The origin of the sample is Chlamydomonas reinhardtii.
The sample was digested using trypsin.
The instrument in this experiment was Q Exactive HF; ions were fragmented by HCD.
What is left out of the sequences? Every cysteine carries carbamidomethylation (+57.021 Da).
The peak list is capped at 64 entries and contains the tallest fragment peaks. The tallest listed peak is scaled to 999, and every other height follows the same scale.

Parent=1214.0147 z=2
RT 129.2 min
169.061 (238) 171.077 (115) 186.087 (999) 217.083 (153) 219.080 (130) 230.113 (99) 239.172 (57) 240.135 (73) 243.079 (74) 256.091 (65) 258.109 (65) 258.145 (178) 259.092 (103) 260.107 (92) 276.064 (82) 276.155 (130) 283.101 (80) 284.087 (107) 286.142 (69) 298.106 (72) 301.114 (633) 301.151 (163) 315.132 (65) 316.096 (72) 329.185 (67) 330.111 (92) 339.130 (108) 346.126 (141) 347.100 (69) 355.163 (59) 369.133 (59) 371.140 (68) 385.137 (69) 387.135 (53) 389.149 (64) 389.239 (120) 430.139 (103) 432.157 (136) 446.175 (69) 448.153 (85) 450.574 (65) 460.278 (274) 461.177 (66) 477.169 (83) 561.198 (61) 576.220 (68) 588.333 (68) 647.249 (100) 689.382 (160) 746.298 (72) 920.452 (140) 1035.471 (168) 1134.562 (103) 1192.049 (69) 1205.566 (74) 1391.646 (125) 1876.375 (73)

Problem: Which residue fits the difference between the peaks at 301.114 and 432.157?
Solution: For a gap of 131.043, the match is methionine (M), with residue mass 131.040.

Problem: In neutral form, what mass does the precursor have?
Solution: Subtract 1.00728 from the m/z and multiply the result by 2: 2426.015 Da.

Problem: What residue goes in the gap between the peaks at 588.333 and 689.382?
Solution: The gap equals 101.049 and corresponds to threonine (T), which has a residue mass of 101.048.

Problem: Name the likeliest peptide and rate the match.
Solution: NADMSEEMQADAVDCATQALEK (confidence 99%)

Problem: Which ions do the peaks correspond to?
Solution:
- 276.155: y2
- 389.239: y3
- 460.278: y4
- 588.333: y5
- 689.382: y6
- 920.452: y8
- 1035.471: y9
- 1391.646: y13
- 186.087: b2
- 301.114: b3
- 432.157: b4
- 258.145: y2-H2O
- 169.061: b2-NH3
- 283.101: b3-H2O
- 284.087: b3-NH3
- 217.083: internal SE
- 219.080: internal MS
- 230.113: internal TQ
- 258.109: internal ADA
- 259.092: internal EE
- 260.107: internal MQ
- 276.064: internal DC
- 286.142: internal DAV
- 301.151: internal ATQ
- 315.132: internal QAD
- 346.126: internal SEE
- 347.100: internal DCA
- 371.140: internal EMQ-H2O
- 389.149: internal EMQ
- 448.153: internal DCAT